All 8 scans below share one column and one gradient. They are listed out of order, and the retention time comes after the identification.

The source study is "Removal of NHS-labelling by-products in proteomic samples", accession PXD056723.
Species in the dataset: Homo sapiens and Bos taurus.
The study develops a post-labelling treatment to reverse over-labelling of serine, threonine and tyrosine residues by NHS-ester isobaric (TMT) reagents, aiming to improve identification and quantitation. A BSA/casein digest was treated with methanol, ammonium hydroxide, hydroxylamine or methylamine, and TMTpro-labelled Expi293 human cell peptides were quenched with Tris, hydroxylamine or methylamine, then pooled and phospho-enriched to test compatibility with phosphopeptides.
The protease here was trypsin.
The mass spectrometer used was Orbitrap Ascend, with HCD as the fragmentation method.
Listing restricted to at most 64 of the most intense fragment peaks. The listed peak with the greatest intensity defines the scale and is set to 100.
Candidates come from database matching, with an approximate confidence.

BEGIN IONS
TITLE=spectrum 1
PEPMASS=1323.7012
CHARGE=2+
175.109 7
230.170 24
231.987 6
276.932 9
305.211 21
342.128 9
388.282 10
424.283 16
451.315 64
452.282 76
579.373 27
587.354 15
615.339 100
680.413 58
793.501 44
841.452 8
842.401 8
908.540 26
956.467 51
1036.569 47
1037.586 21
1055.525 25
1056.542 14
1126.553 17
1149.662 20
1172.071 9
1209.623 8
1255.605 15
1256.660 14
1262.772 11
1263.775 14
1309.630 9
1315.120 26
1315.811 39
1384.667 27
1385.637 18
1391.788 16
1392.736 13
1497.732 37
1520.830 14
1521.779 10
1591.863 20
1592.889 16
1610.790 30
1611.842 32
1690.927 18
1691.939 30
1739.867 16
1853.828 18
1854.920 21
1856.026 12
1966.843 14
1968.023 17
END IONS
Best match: [TMTpro]-FYPEDVAEELIQDITQK[TMTpro] - very strong
Peak assignments: 451.315 (y1) | 579.373 (y2) | 680.413 (y3) | 793.501 (y4) | 908.540 (y5) | 1036.569 (y6) | 1149.662 (y7) | 1262.772 (y8) | 1391.788 (y9) | 1520.830 (y10) | 1591.863 (y11) | 1690.927 (y12) | 452.282 (b1) | 615.339 (b2) | 841.452 (b4) | 956.467 (b5) | 1055.525 (b6) | 1126.553 (b7) | 1255.605 (b8) | 1384.667 (b9) | 1497.732 (b10) | 1610.790 (b11) | 424.283 (a1) | 587.354 (a2) | 342.128 (int. PED) | 305.211 (tag ion) | 1263.775 (y8 13C) | 1691.939 (y12 13C)
Elution time: 79.5 minutes

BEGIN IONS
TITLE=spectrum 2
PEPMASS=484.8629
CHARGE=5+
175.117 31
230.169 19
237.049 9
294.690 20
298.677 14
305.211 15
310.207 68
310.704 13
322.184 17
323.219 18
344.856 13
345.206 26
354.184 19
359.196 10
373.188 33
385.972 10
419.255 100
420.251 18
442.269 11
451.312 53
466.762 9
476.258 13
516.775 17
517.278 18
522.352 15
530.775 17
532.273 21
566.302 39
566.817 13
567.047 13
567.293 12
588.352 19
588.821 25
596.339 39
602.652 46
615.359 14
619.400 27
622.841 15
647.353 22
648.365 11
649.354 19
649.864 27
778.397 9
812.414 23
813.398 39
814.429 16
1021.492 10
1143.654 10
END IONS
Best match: [TMTpro]-NPVHNGHALLMQDTHK[TMTpro] - very strong
Peak assignments: 451.312 (y1) | 294.690 (y2++) | 466.762 (y5++) | 532.273 (y6++) | 588.821 (y7++) | 602.652 (y13+++) | 419.255 (b1) | 530.775 (b7++) | 354.184 (b7+++) | 566.302 (b8++) | 622.841 (b9++) | 322.184 (int. HAL) | 373.188 (int. LMQ) | 305.211 (tag ion)
Elution time: 37.2 minutes

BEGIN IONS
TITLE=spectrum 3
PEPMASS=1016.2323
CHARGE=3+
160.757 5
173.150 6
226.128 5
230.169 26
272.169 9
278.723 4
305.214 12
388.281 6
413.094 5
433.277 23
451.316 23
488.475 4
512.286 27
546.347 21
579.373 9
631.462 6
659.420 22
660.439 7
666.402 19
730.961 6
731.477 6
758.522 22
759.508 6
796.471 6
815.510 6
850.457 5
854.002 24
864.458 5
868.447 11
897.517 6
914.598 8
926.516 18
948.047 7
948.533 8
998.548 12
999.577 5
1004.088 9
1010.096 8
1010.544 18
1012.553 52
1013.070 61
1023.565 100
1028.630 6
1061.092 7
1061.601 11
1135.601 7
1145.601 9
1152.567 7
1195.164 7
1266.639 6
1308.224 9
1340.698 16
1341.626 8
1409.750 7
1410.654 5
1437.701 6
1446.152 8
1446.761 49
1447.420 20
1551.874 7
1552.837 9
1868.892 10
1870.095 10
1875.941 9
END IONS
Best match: [TMTpro]-QLIVGVNK[TMTpro]MDSTEPPYSQK[TMTpro] - very strong
Peak assignments: 451.316 (y1) | 579.373 (y2) | 666.402 (y3) | 926.516 (y5) | 1023.565 (y6) | 512.286 (y6++) | 1340.698 (y9) | 433.277 (b1) | 546.347 (b2) | 758.522 (b4) | 815.510 (b5) | 914.598 (b6) | 1028.630 (b7) | 730.961 (b8++) | 854.002 (b10++) | 897.517 (b11++) | 948.047 (b12++) | 1012.553 (b13++) | 1061.092 (b14++) | 1135.601 (y7-NH3) | 1437.701 (y10-H2O) | 1010.544 (prec-NH3+++) | 305.214 (tag ion) | 1061.601 (b14++ 13C)
Elution time: 58.8 minutes

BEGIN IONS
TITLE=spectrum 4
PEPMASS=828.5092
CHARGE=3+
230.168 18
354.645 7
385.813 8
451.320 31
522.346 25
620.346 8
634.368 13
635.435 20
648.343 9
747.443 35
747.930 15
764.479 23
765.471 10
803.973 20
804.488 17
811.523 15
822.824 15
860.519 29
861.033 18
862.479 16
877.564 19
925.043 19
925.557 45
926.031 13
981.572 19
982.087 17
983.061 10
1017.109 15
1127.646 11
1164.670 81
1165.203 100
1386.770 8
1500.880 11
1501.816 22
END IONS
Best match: [TMTpro]-LTDLDK[TMTpro]AQLLEIAK[TMTpro] - very strong
Peak assignments: 451.320 (y1) | 522.346 (y2) | 635.435 (y3) | 764.479 (y4) | 877.564 (y5) | 811.523 (y9++) | 634.368 (b3) | 747.443 (b4) | 862.479 (b5) | 803.973 (b9++) | 860.519 (b10++) | 925.043 (b11++) | 981.572 (b12++) | 1017.109 (b13++) | 822.824 (prec-NH3+++)
Elution time: 74.8 minutes

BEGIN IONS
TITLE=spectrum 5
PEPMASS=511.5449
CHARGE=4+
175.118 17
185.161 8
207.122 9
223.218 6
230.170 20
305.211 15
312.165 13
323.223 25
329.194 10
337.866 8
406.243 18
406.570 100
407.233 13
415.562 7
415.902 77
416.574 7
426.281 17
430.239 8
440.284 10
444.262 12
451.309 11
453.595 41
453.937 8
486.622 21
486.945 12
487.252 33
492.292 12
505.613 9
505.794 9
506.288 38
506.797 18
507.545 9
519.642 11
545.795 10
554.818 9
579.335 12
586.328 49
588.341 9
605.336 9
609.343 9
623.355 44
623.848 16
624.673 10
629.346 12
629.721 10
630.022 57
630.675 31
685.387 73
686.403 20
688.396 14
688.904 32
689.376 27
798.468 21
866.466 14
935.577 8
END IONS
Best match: [TMTpro]-K[TMTpro]NC[Carbamidomethyl]PHIVVGTPGR - very strong
Peak assignments: 175.118 (y1) | 329.194 (y3) | 430.239 (y4) | 487.252 (y5) | 586.328 (y6) | 685.387 (y7) | 798.468 (y8) | 426.281 (b2++) | 506.288 (b3++) | 554.818 (b4++) | 623.355 (b5++) | 415.902 (b5+++) | 453.595 (b6+++) | 486.622 (b7+++) | 519.642 (b8+++) | 312.165 (y3-NH3) | 305.211 (tag ion)
Elution time: 36.0 minutes

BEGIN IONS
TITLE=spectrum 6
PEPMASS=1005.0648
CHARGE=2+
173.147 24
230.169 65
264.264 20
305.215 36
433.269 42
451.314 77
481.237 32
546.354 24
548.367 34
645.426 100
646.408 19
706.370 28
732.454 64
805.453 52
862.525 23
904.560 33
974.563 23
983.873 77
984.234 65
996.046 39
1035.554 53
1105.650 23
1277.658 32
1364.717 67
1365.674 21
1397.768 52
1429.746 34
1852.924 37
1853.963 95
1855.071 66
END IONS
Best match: [TMTpro]-QIC[Carbamidomethyl]VVMLESPPK[TMTpro] - very strong
Peak assignments: 451.314 (y1) | 548.367 (y2) | 645.426 (y3) | 732.454 (y4) | 974.563 (y6) | 433.269 (b1) | 546.354 (b2) | 805.453 (b4) | 1035.554 (b6) | 1364.717 (b9) | 996.046 (prec-H2O++) | 305.215 (tag ion)
Elution time: 67.5 minutes

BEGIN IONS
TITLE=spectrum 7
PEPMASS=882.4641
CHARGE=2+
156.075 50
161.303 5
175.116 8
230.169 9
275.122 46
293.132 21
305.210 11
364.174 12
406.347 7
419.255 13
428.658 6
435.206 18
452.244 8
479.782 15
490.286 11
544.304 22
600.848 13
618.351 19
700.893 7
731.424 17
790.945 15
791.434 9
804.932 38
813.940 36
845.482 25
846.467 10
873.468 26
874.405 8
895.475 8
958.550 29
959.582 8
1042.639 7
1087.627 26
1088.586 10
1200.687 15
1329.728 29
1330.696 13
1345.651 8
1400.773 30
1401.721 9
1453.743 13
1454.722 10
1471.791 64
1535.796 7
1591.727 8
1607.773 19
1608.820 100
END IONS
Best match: [TMTpro]-NAQLNIELEAAHH - very strong
Peak assignments: 156.075 (y1) | 293.132 (y2) | 364.174 (y3) | 435.206 (y4) | 419.255 (b1) | 490.286 (b2) | 618.351 (b3) | 731.424 (b4) | 845.482 (b5) | 958.550 (b6) | 1087.627 (b7) | 1200.687 (b8) | 1329.728 (b9) | 1400.773 (b10) | 1471.791 (b11) | 804.932 (b12++) | 275.122 (y2-H2O) | 873.468 (prec-H2O++) | 305.210 (tag ion)
Elution time: 46.7 minutes

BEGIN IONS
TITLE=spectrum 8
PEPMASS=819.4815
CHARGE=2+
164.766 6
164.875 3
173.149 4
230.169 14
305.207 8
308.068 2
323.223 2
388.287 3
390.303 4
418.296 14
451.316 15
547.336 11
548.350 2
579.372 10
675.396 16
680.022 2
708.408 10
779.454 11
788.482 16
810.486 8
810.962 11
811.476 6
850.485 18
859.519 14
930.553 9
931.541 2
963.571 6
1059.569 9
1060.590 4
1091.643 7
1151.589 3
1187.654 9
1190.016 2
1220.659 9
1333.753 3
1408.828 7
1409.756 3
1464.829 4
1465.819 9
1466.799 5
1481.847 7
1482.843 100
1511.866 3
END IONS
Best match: [TMTpro]-LEQIAAEQK[TMTpro] - very strong
Peak assignments: 451.316 (y1) | 579.372 (y2) | 708.408 (y3) | 779.454 (y4) | 850.485 (y5) | 963.571 (y6) | 1091.643 (y7) | 1220.659 (y8) | 418.296 (b1) | 547.336 (b2) | 675.396 (b3) | 788.482 (b4) | 859.519 (b5) | 930.553 (b6) | 1187.654 (b8) | 390.303 (a1) | 810.486 (prec-H2O++) | 810.962 (prec-NH3++)
Elution time: 50.2 minutes